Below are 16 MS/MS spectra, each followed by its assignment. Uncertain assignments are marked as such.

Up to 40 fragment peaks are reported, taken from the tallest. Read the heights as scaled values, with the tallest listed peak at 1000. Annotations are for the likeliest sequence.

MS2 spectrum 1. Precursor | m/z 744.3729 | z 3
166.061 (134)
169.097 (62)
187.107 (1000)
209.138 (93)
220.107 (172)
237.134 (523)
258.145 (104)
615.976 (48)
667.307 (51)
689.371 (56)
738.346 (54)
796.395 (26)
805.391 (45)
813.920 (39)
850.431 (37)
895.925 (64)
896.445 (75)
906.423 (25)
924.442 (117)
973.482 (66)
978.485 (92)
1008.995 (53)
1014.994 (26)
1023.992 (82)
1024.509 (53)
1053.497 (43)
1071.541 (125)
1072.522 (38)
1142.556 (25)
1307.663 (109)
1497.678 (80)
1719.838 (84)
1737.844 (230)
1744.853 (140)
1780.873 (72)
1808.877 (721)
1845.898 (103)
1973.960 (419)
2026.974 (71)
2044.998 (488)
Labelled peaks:
187.107 y2 +PA
258.145 y3 +A
924.442 y9
237.134 b2 +VH
850.431 b9
1307.663 b13
1744.853 b17
1845.898 b18 +T
1973.960 b19 +Q
2044.998 b20 +A
1071.541 b21++ +P
169.097 y2-H2O
906.423 y9-H2O
978.485 b19-H2O++
2026.974 b20-H2O
209.138 a2
667.307 int. PPENTQ
Assignment: VHPTLGSGTAETRPPENTQAPA, good
Bonds covered: 8 of 21
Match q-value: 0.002

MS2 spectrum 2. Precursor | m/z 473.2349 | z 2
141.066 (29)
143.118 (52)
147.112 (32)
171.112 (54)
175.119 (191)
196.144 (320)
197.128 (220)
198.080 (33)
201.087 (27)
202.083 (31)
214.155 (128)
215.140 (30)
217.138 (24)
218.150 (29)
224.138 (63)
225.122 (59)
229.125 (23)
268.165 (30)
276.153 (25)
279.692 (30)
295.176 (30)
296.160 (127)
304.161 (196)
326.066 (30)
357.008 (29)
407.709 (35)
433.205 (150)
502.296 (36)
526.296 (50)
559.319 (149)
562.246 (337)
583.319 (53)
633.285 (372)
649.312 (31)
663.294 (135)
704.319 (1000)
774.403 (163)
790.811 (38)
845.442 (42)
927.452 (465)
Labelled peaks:
175.119 y1 +R
304.161 y2 +E
433.205 y3 +E
562.246 y4 +E
633.285 y5 +A
704.319 y6 +A
224.138 b2-H2O
225.122 b2-NH3
295.176 b3-H2O
296.160 b3-NH3
214.155 a2
201.087 int. AE
Assignment: QLAAEEER, good
Bonds covered: 6 of 7

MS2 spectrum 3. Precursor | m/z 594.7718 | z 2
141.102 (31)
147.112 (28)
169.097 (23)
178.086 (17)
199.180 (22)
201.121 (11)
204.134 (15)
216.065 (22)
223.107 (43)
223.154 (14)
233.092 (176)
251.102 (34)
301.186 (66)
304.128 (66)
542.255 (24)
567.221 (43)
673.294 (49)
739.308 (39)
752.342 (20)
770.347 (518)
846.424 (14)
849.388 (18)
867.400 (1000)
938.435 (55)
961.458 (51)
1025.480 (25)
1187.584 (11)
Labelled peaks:
147.112 y1 +K
204.134 y2 +G
301.186 y3 +P
542.255 y6 +D[-18.0106]GS
673.294 y7 +M
770.347 y8 +P
867.400 y9 +P
938.435 y10 +A
251.102 b2 +YS
752.342 y8-H2O
849.388 y9-H2O
233.092 b2-H2O
304.128 b3-H2O
223.107 a2
141.102 int. AP-CO
169.097 int. AP
567.221 int. PPMD[-18.0106]GS
Assignment: YSAPPMD[-18.0106]GSPGK, fair; YSAPPMDGS[-18.0106]PGK, speculative
The fragments leave the site open.

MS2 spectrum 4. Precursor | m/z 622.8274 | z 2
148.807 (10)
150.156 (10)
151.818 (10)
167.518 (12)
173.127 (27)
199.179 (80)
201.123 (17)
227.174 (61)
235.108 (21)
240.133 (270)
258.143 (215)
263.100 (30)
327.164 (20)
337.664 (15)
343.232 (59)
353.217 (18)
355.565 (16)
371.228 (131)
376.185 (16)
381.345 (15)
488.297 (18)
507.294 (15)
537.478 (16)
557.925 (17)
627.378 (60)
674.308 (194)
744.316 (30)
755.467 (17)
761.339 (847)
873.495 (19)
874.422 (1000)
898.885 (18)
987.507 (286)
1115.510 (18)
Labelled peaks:
761.339 y7
874.422 y8 +L
987.507 y9 +L
258.143 b2 +KE
371.228 b3 +L
201.123 y2-NH3
744.316 y7-NH3
240.133 b2-H2O
353.217 b3-H2O
343.232 a3
199.179 int. LL-CO
227.174 int. LL
Assignment: KELLQNADDAK, tentative

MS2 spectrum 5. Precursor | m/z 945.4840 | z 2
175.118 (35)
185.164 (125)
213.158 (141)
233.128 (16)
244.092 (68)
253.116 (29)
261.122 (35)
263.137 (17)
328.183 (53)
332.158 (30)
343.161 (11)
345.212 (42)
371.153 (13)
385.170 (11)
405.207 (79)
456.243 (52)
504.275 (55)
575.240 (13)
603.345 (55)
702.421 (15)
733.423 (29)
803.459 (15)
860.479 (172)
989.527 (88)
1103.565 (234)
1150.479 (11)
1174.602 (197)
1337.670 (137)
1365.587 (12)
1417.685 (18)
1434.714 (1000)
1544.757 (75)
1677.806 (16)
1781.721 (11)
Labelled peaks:
175.118 y1 +R
405.207 y3 +TE
504.275 y4 +V
603.345 y5 +V
702.421 y6 +V
803.459 y7 +T
860.479 y8 +G
989.527 y9 +E
1103.565 y10 +N
1174.602 y11 +A
1337.670 y12 +Y
1434.714 y13 +P
1677.806 y15 +DQ
213.158 b2 +LV
328.183 b3 +D
456.243 b4 +Q
1417.685 y13-NH3
1544.757 y14-H2O
185.164 a2
233.128 int. PY-CO
244.092 int. DQ
261.122 int. PY
332.158 int. PYA
343.161 int. VDQ
575.240 int. PYANE
Assignment: LVDQPYANEGTVVVTER, firm
Bonds covered: 14 of 16
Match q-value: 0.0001

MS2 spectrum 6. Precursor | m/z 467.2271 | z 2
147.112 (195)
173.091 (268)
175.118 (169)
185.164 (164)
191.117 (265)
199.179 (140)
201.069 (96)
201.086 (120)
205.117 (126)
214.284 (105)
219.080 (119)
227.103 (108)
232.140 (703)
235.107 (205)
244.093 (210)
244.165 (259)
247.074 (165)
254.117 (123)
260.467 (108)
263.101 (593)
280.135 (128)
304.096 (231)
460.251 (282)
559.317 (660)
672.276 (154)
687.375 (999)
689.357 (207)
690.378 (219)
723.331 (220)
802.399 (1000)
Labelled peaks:
175.118 y1 +R
232.140 y2 +G
460.251 y4 +LD
559.317 y5 +V
687.375 y7 +GA
802.399 y8 +D
247.074 b2 +MD
304.096 b3 +G
219.080 a2
244.093 int. DGA
Assignment: MDGAVLDGR, firm
Bonds covered: 7 of 8
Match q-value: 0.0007

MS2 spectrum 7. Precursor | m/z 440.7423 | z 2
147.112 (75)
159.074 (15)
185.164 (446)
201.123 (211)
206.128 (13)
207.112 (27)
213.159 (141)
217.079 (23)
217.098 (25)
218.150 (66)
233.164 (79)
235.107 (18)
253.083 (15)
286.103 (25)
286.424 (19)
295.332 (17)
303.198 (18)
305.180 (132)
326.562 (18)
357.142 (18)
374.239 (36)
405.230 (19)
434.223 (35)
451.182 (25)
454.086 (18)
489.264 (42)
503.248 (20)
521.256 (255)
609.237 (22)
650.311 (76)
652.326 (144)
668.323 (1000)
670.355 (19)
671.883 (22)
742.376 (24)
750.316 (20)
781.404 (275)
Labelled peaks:
147.112 y1 +K
218.150 y2 +A
305.180 y3 +S
434.223 y4 +E
521.256 y5 +S
668.323 y6 +F
781.404 y7 +L
213.159 b2 +VL
201.123 y2-NH3
503.248 y5-H2O
650.311 y6-H2O
185.164 a2
159.074 int. SA
207.112 int. FS-CO
217.079 int. SE
217.098 int. FS-H2O
235.107 int. FS
451.182 int. FSES
Assignment: VLFSESAK, firm
Bonds covered: 7 of 7
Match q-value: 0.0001

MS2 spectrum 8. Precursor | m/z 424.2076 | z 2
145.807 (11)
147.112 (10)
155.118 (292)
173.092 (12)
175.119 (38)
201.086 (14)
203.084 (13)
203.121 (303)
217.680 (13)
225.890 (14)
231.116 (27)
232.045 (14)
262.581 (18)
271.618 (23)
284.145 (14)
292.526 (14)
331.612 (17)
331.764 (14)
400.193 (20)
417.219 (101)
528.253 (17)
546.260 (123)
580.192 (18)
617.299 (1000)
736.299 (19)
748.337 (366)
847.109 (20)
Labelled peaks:
175.119 y1 +R
417.219 y3 +QN
546.260 y4 +E
617.299 y5 +A
748.337 y6 +M
231.116 b2 +VM
400.193 y3-NH3
528.253 y4-H2O
284.145 b3-H2O
203.121 a2
173.092 int. AE-CO
201.086 int. AE
203.084 int. MA
Assignment: VMAEQNR, firm
Bonds covered: 5 of 6
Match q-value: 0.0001

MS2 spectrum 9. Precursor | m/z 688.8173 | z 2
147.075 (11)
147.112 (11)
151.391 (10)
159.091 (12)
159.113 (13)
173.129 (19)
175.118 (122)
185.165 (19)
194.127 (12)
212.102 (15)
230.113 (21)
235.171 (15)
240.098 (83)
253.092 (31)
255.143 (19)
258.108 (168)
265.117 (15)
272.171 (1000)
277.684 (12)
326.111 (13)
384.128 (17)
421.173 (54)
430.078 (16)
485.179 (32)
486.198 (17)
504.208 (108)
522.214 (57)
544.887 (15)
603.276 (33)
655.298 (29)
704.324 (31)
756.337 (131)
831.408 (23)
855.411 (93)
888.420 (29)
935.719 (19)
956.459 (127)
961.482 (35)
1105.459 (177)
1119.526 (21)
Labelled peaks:
175.118 y1 +R
272.171 y2 +P
655.298 y5 +MHD
756.337 y6 +T
855.411 y7 +V
956.459 y8 +T
1119.526 y9 +Y
258.108 b2 +[+27.9949]-TQ
421.173 b3 +Y
522.214 b4 +T
1105.459 b9
255.143 y2-NH3
240.098 b2-H2O
504.208 b4-H2O
603.276 b5-H2O
704.324 b6-H2O
230.113 a2
253.092 int. HD
265.117 int. YT
485.179 int. TMHD
Assignment: [+27.9949]-TQYTVTMHDPR, fair; T[+27.9949]QYTVTMHDPR, speculative
The fragments leave the site open.

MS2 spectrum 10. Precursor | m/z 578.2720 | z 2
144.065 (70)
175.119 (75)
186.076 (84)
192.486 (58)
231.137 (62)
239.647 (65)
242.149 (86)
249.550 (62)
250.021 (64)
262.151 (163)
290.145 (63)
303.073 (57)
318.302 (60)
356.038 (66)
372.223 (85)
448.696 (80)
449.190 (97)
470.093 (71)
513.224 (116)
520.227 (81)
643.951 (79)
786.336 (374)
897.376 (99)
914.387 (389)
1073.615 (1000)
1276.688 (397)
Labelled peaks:
175.119 y1 +R
262.151 y2 +S
786.336 y6
914.387 y7 +Q
242.149 b2 +LQ
897.376 y7-NH3
448.696 y7-H2O++
449.190 y7-NH3++
Assignment: LQQHEEESR, firm
Bonds covered: 4 of 8
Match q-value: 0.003

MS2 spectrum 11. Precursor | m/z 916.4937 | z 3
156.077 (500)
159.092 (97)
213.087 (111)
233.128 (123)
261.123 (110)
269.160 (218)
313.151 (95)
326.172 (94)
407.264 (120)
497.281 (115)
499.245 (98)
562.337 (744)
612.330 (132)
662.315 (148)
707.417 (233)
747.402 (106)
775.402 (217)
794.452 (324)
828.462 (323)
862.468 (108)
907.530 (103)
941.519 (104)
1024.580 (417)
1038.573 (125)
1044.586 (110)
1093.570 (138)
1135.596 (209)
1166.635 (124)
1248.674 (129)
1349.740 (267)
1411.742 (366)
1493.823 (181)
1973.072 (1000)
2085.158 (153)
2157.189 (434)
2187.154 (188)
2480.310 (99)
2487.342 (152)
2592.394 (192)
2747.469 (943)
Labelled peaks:
156.077 y1 +H
269.160 y2 +L
562.337 y5 +PPV
941.519 y8 +HEL
1135.596 y10 +GH
1248.674 y11 +I
1973.072 y17
2157.189 y19 +AL
2487.342 y23
261.123 b2 +YP
662.315 b7
775.402 b8 +L
1093.570 b20++
2592.394 b24
233.128 a2
747.402 a8
2747.469 parent
313.151 int. PSQ
407.264 int. LPPV
159.092 imm W
Assignment: YPSGSVALPSQWLLIGHHELPPVLH, good
Bonds covered: 10 of 24
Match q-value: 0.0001

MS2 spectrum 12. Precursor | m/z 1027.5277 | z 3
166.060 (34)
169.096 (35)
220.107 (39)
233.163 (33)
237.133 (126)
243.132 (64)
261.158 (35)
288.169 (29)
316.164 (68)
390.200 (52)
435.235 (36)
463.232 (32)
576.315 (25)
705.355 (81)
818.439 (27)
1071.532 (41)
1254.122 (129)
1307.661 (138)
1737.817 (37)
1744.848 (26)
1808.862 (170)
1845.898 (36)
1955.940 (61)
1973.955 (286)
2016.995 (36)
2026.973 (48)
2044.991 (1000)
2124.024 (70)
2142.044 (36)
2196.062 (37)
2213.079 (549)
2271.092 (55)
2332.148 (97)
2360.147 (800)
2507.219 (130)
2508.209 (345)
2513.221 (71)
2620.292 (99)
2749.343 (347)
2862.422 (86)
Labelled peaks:
2332.148 y21
237.133 b2 +VH
435.235 b4 +PT
1307.661 b13
1744.848 b17
1845.898 b18 +T
1973.955 b19 +Q
2044.991 b20 +A
2142.044 b21 +P
1071.532 b21++
2213.079 b22 +A
2360.147 b23 +F
2507.219 b24 +F
1254.122 b24++
2620.292 b25 +L
2749.343 b26 +E
2862.422 b27 +L
1955.940 b19-H2O
2026.973 b20-H2O
2124.024 b21-H2O
2196.062 b22-NH3
2016.995 a20
169.096 int. AP
233.163 int. FL-CO
243.132 int. LE
261.158 int. FL
316.164 int. PAF
390.200 int. FLE
463.232 int. PAFF
576.315 int. PAFFL
705.355 int. PAFFLE
2508.209 b24 M+1
Assignment: VHPTLGSGTAETRPPENTQAPAFFLELLS, firm
Bonds covered: 15 of 28
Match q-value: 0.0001

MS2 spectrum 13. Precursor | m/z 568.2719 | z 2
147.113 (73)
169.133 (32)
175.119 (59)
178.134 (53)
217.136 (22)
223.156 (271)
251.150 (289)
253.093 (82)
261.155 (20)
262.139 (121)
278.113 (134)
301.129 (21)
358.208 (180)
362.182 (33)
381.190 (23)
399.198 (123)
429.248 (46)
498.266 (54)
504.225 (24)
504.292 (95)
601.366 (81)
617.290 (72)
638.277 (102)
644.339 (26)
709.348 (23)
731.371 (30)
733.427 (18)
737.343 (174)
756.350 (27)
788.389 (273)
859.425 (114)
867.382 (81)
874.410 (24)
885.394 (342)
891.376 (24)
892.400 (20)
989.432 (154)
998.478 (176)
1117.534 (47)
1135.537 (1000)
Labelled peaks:
147.113 y1 +K
262.139 y2 +D
399.198 y3 +H
498.266 y4 +V
756.350 y6 +EE
885.394 y7 +E
998.478 y8 +L
251.150 b2 +HL
638.277 b5 +EEE
737.343 b6 +V
874.410 b7 +H
989.432 b8 +D
381.190 y3-H2O
867.382 y7-H2O
362.182 b3-H2O
223.156 a2
709.348 a6
1135.537 parent
253.093 int. HD
Assignment: HLEEEVHDK, firm
Bonds covered: 7 of 8
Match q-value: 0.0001

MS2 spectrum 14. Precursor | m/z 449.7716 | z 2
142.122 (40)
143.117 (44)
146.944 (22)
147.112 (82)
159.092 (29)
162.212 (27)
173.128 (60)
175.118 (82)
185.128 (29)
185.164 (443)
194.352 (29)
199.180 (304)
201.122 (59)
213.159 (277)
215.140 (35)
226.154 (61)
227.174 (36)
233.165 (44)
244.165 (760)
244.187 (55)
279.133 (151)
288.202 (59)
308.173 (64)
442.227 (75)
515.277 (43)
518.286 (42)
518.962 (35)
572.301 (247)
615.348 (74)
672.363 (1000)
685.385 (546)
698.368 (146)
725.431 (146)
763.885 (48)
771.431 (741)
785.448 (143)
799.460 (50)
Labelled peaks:
175.118 y1 +R
288.202 y2 +L
518.286 y4 +ET
615.348 y5 +P
308.173 y5++
672.363 y6 +G
785.448 y7 +L
227.174 b2 +IL
199.180 a2
Assignment: ILGPETLR, firm
Bonds covered: 6 of 7
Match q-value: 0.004

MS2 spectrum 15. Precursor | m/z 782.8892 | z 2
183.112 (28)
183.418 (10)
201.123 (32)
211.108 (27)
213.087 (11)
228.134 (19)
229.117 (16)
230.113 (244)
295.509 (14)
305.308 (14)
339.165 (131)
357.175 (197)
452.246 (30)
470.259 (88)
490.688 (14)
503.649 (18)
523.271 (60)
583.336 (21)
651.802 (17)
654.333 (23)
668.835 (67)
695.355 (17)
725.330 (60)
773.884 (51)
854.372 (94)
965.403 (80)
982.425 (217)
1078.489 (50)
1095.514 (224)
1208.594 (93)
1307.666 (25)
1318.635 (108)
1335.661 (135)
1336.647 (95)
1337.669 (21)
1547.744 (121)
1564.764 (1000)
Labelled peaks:
230.113 y2 +PN
523.271 y4 +RH
725.330 y6 +SD
854.372 y7 +E
982.425 y8 +Q
1095.514 y9 +L
1208.594 y10 +L
1336.647 y11 +Q
668.835 y11++
229.117 b2 +EV
357.175 b3 +Q
470.259 b4 +L
583.336 b5 +L
1335.661 b11
213.087 y2-NH3
965.403 y8-NH3
1078.489 y9-NH3
211.108 b2-H2O
339.165 b3-H2O
452.246 b4-H2O
1318.635 b11-NH3
201.123 a2
1307.666 a11
773.884 parent-H2O++
1564.764 parent
228.134 int. VQ
Assignment: EVQLLQESDRHPN, firm
Bonds covered: 8 of 12
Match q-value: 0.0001

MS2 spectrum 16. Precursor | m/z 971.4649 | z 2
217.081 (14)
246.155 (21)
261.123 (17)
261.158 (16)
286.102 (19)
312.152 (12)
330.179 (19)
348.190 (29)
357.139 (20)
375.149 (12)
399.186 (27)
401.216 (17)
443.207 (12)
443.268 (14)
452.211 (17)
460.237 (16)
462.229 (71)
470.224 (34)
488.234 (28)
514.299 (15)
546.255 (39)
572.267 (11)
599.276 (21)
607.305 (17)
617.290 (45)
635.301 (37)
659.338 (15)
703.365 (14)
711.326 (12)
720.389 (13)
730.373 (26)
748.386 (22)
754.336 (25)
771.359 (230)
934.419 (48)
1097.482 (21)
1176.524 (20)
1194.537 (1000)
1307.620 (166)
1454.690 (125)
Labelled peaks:
246.155 y2 +AR
462.229 y4 +SE
771.359 y7 +PPD
934.419 y8 +Y
1097.482 y9 +Y
1194.537 y10 +P
1307.620 y11 +L
1454.690 y12 +F
375.149 b4
488.234 b5 +L
635.301 b6 +F
748.386 b7 +L
754.336 y7-NH3
1176.524 y10-H2O
357.139 b4-H2O
470.224 b5-H2O
617.290 b6-H2O
730.373 b7-H2O
460.237 a5
607.305 a6
720.389 a7
217.081 int. SE
261.123 int. PY
261.158 int. LF
330.179 int. SLF-H2O
348.190 int. SLF
Assignment: ASESLFLPYYPPDSEAR, firm
Bonds covered: 9 of 16
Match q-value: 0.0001

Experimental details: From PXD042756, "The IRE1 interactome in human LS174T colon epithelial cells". Taxon: Homo sapiens. Protease: trypsin. Spectra were acquired on Q Exactive. The peak lists were processed by MaxQuant, which moves fragments of known charge to their 1+ m/z.